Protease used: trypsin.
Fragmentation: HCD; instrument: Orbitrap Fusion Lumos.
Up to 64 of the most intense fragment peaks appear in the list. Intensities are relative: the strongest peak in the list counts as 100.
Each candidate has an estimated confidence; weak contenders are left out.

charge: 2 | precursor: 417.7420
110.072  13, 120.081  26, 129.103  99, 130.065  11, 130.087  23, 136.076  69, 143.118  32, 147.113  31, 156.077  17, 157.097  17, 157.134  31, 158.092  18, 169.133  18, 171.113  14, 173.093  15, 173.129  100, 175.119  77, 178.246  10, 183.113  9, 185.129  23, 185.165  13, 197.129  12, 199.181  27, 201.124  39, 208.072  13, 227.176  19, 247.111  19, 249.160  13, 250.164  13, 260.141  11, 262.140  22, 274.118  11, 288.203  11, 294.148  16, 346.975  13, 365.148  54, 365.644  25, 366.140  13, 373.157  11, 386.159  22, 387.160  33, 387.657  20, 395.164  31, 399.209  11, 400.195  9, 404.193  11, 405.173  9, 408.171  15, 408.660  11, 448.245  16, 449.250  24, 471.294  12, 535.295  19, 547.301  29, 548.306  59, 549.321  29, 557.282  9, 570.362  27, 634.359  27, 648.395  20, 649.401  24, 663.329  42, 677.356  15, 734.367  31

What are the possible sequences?
1. SLVLQM[Oxidation]K - very high

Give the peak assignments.
129.10: y1-H2O, 130.09: y1-NH3, 147.11: y1, 173.13: a2, 183.11: b2-H2O, 201.12: b2, 294.15: y2, 471.29: y4-CH4SO, 535.30: y4, 570.36: y5-CH4SO, 634.36: y5

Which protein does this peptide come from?
UDP-N-acetylmuramoylalanine--D-glutamate ligase (murD, Q2RK81), residues 446 to 452 (other genes whose proteins hold it: 2).

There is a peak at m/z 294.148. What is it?
The peak at m/z 294.148 belongs to y2, i.e. the last 2 residues (MK), charge 1+.